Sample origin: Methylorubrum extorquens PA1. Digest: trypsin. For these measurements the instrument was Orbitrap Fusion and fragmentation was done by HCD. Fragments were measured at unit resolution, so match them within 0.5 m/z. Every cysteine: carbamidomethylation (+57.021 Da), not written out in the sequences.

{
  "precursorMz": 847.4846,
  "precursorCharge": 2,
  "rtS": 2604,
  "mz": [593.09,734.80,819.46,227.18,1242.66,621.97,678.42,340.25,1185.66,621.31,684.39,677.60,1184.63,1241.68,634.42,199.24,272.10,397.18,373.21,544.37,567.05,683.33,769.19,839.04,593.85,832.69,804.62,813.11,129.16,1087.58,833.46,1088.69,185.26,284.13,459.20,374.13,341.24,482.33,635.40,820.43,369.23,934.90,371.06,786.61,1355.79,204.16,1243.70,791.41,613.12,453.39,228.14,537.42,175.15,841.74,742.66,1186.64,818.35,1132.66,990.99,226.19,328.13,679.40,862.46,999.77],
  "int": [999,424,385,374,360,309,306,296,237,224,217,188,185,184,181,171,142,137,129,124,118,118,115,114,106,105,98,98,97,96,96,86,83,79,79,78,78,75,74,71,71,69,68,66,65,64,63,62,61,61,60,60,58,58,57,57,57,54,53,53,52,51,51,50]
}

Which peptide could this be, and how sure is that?
IILLGPPGAGKGTQSER
ID confidence: 99%

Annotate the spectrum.
y1 175.15, a2 199.24, b2 227.18, b3 340.25, y3-H2O 373.21, b4 453.39, a5 482.33, y11 2+ 544.37, y12 2+ 593.09, y13 2+ 621.31, y15 2+ 734.80, b9 832.69, y8 862.46, b11-H2O 999.77, y11 1087.58, y12 1184.63, y13 1241.68

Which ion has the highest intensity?
m/z: 593.09 | Ion: y12 2+ | Description: the last 12 residues (PPGAGKGTQSER), charge 2+

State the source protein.
Adenylate kinase (adk, A9W4R9), residues 3 to 19.